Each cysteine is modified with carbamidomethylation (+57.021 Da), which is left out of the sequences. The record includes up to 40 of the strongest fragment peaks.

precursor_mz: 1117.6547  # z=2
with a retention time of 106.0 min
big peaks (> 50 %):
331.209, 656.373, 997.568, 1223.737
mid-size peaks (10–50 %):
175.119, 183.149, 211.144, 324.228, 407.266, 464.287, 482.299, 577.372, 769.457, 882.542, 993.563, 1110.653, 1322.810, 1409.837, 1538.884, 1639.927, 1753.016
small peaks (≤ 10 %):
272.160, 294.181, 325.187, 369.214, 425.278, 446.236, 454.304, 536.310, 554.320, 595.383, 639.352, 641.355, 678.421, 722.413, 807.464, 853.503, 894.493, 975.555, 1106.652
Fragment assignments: y1 at 175.12; y3 at 331.21; y4 at 446.24; y6 at 656.37; y7 at 769.46; y8 at 882.54; y9 at 997.57; y10 at 1110.65; y11 at 1223.74; y12 at 1322.81; y13 at 1409.84; y14 at 1538.88; y15 at 1639.93; y16 at 1753.02; b3 at 272.16; b4 at 369.21; b5 at 482.30; b6 at 595.38; y6-17 at 639.35; b5-18 at 464.29; b6-18 at 577.37; b7-18 at 678.42; b8-18 at 807.46; b9-18 at 894.49; b10-18 at 993.56; b11-18 at 1106.65; a5 at 454.30; internal PI-28 at 183.15; internal PI at 211.14; internal PIL at 324.23; internal TPIL at 425.28; internal PILTE at 554.32; internal PILTES at 641.36
Plausible peptides:
1. LGTPILTESVLLDLLPIDGVR [0.99]
Formula: C102H176N24O31; Theoretical neutral mass: 2233.2933 Da; Mass error: +0.7 ppm; Matched intensity: 93%; From protein: peptidylprolyl isomerase (Esi_0201_0031, D8LI28); Position in protein: 38-58; Protein's organism: Ectocarpus siliculosus; Residues the ladder does not order: L1-T3, P16-I17, G19-V20

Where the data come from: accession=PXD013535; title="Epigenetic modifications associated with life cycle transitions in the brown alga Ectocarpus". The biological source of the sample is Ectocarpus siliculosus. Enzymatic digestion was performed using trypsin. Mass spectrometer: Q Exactive HF-X. Fragmentation method: HCD.